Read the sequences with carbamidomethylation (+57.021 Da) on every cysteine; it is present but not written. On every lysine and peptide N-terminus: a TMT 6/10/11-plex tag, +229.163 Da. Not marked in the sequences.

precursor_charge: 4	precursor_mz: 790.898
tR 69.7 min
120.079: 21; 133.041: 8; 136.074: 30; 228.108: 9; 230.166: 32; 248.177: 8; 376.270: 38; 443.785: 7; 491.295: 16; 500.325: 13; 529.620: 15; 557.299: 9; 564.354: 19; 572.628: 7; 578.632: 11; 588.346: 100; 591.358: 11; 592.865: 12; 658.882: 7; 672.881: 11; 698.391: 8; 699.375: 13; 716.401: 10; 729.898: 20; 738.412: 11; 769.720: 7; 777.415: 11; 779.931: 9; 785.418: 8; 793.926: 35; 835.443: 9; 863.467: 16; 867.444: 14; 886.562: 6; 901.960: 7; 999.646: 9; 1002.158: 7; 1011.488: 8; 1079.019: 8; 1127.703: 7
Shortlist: {"EKGILQGCNQM(+15.99)CAGYLFQPDK": "very high, 99%"}
Theoretical neutral mass: 3159.6124 Da; Bond coverage: 14 of 20; From protein: Glutamate decarboxylase 1 (Gad1, P48318); Location: 419-439; Organism: Mus musculus; Observed mass: 3159.563 Da; Stretches of unproven order: E1-I4, C12-G14, Y15-L16
Fragment ions:
ion	m/z
Imm-F	120.079
Imm-C(cam)	133.041
Imm-Y	136.074
whole tag	230.166
y1	376.270
b4(2+)	443.785
y2	491.295
b5(2+)	500.325
b6(2+)	564.354
y3	588.346
b7(2+)	592.865
b8(2+)	672.881
y4-18	698.391
y4-17	699.375
y4	716.401
b9(2+)	729.898
b10-17(2+)	785.418
b10(2+)	793.926
y5	863.467
b11(2+)	867.444
b4	886.562
b5	999.646
b14(2+)	1011.488
b6	1127.703

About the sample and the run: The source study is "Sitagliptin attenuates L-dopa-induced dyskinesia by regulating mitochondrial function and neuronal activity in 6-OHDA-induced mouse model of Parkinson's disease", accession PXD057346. Sampled organism(s): Mus musculus. Sample details: run type: fraction series; material: striatum; mixed conditions: vehicle + L-dopa and sitagliptin + L-dopa; fraction: fraction 11. Cleaved with trypsin. These are HCD spectra acquired on Orbitrap Exploris 240.